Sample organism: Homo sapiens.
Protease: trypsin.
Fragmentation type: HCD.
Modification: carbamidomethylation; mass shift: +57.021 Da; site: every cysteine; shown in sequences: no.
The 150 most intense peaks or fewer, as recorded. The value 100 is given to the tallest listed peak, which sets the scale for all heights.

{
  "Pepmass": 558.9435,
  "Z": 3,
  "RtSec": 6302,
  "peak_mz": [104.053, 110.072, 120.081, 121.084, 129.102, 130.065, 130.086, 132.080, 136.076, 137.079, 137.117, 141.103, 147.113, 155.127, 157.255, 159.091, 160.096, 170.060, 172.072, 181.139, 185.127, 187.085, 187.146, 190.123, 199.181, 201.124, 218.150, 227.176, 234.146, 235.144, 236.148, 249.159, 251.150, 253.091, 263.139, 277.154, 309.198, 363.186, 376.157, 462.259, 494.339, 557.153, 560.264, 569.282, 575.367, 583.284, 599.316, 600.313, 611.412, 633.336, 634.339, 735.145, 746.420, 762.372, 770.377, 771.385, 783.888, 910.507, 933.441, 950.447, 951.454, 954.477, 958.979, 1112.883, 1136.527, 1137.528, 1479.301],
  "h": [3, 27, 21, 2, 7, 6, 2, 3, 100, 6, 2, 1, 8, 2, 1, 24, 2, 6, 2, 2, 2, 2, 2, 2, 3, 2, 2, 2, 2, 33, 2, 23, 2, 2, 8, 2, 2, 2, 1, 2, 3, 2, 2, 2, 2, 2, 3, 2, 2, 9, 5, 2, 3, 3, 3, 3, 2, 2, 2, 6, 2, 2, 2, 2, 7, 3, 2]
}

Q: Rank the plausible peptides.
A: YVYIWSTYHDLSK (99%)

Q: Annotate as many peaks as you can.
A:
  110.072 H immonium
  129.102 y1-H2O
  130.086 y1-NH3
  136.076 Y immonium
  137.079 Y immonium+i
  147.113 y1
  159.091 W immonium
  160.096 W immonium+i
  201.124 internal-LS
  234.146 y2
  235.144 a2
  236.148 a2+i
  249.159 internal-YI-CO
  253.091 internal-HD
  263.139 b2
  277.154 internal-YI
  462.259 y4
  599.316 y5
  762.372 y6
  933.441 y8-NH3
  950.447 y8
  951.454 y8+i
  1136.527 y9
  1137.528 y9+i

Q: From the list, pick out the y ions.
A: y1, y2, y4, y5, y6, y8 and y9.